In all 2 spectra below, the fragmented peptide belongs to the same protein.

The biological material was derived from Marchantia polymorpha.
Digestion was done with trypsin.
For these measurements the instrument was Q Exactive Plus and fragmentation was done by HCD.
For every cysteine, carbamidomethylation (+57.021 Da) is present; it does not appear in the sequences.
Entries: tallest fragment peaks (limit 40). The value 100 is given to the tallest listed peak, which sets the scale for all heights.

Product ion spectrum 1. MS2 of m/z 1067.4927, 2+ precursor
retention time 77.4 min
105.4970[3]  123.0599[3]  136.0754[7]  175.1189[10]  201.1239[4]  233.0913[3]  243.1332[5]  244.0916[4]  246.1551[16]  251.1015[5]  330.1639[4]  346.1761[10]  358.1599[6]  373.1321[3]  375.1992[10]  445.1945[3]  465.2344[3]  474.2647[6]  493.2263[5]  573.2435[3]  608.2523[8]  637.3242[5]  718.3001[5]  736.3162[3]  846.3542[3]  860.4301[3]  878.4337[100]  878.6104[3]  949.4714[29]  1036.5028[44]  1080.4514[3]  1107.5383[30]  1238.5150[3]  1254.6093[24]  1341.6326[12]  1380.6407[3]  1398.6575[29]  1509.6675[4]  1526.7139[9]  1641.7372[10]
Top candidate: YSLEDQGSFASAPGSYVEAR
Conf.: 0.99
Ion assignments: 136.0754 = immonium Y | 175.1189 = y1 | 201.1239 = int. SL | 233.0913 = b2-H2O | 243.1332 = int. LE | 244.0916 = int. DQ | 246.1551 = y2 | 251.1015 = b2 | 330.1639 = int. SLE | 346.1761 = b3-H2O | 358.1599 = int. LED | 373.1321 = int. EDQ | 375.1992 = y3 | 445.1945 = int. SLED | 465.2344 = a4 | 474.2647 = y4 | 493.2263 = b4 | 608.2523 = b5 | 637.3242 = y5 | 718.3001 = b6-H2O | 736.3162 = b6 | 860.4301 = y8-H2O | 878.4337 = y8 | 949.4714 = y9 | 1036.5028 = y10 | 1080.4514 = b10-H2O | 1107.5383 = y11 | 1238.5150 = b12-H2O | 1254.6093 = y12 | 1341.6326 = y13 | 1380.6407 = y14-H2O | 1398.6575 = y14 | 1526.7139 = y15 | 1641.7372 = y16

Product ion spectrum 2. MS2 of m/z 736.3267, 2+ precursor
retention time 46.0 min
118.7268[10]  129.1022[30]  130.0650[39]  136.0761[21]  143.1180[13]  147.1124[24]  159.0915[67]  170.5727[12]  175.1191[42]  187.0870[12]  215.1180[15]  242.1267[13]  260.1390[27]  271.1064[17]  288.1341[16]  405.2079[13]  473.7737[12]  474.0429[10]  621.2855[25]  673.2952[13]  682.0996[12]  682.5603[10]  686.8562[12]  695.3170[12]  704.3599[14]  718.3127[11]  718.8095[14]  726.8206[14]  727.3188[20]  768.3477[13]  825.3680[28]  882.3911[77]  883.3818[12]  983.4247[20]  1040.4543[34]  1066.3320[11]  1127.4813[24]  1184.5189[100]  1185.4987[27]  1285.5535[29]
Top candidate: WTGSGTGGFSETER
Conf.: 0.99
Ion assignments: 159.0915 = immonium W | 175.1191 = y1 | 260.1390 = a2 | 288.1341 = b2 | 405.2079 = y3 | 621.2855 = y5 | 727.3188 = precursor-H2O 2+ | 768.3477 = y6 | 825.3680 = y7 | 882.3911 = y8 | 983.4247 = y9 | 1040.4543 = y10 | 1127.4813 = y11 | 1184.5189 = y12 | 1285.5535 = y13

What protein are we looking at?
Uncharacterized protein (AXG93_2584s1480, A0A176VGN8).

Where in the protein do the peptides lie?
YSLEDQGSFASAPGSYVEAR (132-151), WTGSGTGGFSETER (443-456).

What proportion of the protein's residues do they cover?
3%, that is 34 of 1089 residues.